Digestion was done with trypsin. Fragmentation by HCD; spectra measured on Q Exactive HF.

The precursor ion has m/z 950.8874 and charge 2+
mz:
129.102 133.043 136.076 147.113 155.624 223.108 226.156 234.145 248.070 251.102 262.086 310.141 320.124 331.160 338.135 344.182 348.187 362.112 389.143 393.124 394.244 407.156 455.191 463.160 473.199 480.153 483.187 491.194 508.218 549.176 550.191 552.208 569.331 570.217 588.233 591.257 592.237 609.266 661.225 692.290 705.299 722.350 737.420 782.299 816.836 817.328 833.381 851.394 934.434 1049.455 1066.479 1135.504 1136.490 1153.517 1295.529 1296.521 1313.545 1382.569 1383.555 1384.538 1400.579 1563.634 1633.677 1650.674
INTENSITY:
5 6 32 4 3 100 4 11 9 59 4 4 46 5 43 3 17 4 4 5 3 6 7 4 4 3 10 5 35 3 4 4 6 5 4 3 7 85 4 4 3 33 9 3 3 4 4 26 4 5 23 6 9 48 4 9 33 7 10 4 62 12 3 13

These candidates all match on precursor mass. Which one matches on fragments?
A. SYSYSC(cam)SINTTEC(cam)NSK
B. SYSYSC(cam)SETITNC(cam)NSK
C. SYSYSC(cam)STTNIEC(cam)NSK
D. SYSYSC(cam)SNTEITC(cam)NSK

Option D, SYSYSC(cam)SNTEITC(cam)NSK.

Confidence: 0.99
Fragment annotation:
ion	m/z
y1 +K	147.113
y2 +S	234.145
y3 +N	348.187
y4 +C(cam)	508.218
y5 +T	609.266
y6 +I	722.350
y7 +E	851.394
y9 +NT	1066.479
y10 +S	1153.517
y11 +C(cam)	1313.545
y12 +S	1400.579
y13 +Y	1563.634
y14 +S	1650.674
b2 +SY	251.102
b3 +S	338.135
b5 +YS	588.233
y1-18	129.102
y3-17	331.160
y4-17	491.194
y5-18	591.257
y5-17	592.237
y7-18	833.381
y8-18	934.434
y9-17	1049.455
y10-18	1135.504
y10-17	1136.490
y11-18	1295.529
y11-17	1296.521
y12-18	1382.569
y12-17	1383.555
y14-18^2	816.836
y14-17^2	817.328
b3-18	320.124
b4-18	483.187
b5-18	570.217
a2	223.108
a3	310.141
int(SC(cam))	248.070
int(TC(cam))	262.086
int(TEI)	344.182
int(C(cam)SN)	362.112
int(C(cam)SNT)	463.160
immonium C(cam)	133.043
immonium Y	136.076